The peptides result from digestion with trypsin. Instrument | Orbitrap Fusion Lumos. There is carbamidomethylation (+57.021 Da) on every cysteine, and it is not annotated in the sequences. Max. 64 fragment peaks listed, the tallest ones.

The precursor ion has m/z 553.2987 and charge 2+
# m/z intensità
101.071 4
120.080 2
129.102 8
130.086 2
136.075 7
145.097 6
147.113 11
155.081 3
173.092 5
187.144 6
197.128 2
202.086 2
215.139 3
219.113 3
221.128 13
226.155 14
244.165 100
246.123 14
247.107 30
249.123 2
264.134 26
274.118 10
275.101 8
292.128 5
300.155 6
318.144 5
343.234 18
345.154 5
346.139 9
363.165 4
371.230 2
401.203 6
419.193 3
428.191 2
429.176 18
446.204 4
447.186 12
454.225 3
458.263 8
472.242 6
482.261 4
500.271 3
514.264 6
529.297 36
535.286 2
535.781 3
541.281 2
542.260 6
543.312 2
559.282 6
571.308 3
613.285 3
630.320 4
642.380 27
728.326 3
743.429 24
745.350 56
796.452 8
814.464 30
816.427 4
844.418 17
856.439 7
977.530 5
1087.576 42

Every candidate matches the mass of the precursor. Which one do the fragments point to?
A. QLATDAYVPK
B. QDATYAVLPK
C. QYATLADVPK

C

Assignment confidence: firm, 99%
Ions assigned: 101.071 (a1) | 129.102 (y1-18) | 130.086 (y1-17) | 136.075 (Y immonium) | 145.097 (int. AT-28) | 147.113 (y1) | 155.081 (int. AT-18) | 173.092 (int. AT) | 187.144 (int. TL-28) | 197.128 (int. VP) | 215.139 (int. TL) | 226.155 (y2-18) | 244.165 (y2) | 264.134 (a2) | 274.118 (b2-18) | 275.101 (b2-17) | 292.128 (b2) | 300.155 (int. LAD) | 343.234 (y3) | 345.154 (b3-18) | 346.139 (b3-17) | 363.165 (b3) | 401.203 (int. TLAD) | 446.204 (b4-18) | 447.186 (b4-17) | 458.263 (y4) | 529.297 (y5) | 559.282 (b5-18) | 630.320 (b6-18) | 642.380 (y6) | 743.429 (y7) | 745.350 (b7-18) | 796.452 (y8-18) | 814.464 (y8) | 844.418 (b8-18) | 977.530 (y9)